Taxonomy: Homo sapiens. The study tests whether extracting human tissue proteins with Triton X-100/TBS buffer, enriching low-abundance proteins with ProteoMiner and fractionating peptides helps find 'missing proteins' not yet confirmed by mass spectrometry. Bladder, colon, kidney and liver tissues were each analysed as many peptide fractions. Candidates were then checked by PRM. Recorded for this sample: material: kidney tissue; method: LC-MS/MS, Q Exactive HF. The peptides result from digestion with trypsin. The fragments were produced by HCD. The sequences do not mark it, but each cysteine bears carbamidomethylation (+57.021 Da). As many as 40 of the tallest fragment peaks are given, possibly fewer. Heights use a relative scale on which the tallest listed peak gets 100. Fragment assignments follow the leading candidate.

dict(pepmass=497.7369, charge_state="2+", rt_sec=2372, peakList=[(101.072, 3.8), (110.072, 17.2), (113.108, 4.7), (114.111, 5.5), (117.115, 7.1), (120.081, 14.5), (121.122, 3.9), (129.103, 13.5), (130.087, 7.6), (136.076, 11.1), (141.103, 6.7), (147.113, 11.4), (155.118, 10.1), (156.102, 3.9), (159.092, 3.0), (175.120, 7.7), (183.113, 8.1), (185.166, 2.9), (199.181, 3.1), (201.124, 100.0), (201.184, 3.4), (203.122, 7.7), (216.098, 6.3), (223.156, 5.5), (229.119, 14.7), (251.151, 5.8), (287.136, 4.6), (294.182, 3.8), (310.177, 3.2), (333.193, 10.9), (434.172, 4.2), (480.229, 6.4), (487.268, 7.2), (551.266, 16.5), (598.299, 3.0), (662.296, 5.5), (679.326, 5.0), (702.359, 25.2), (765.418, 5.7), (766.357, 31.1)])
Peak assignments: 101.072 [Q immonium], 129.103 [y1-H2O], 130.087 [y1-NH3], 147.113 [y1], 159.092 [W immonium], 201.124 [a2], 216.098 [internal-SQ], 229.119 [b2], 287.136 [internal-SQA], 333.193 [y2], 434.172 [internal-SQAM(+15.99)], 480.229 [y3], 487.268 [y4-CH4SO], 551.266 [y4], 662.296 [y5-NH3], 679.326 [y5], 702.359 [y6-CH4SO], 766.357 [y6]
Peptide call: DLSQAM(+15.99)WK (confidence 99%)
Calculated mass: 993.4590 Da | Precursor mass error: +0.3 ppm | Explained intensity: 66% | Cleavages seen: 6 of 7 | Source protein: Unconventional myosin-Ib (MYO1B, O43795) | Precursor neutral mass: 993.459 Da | Stretches of unproven order: D1-L2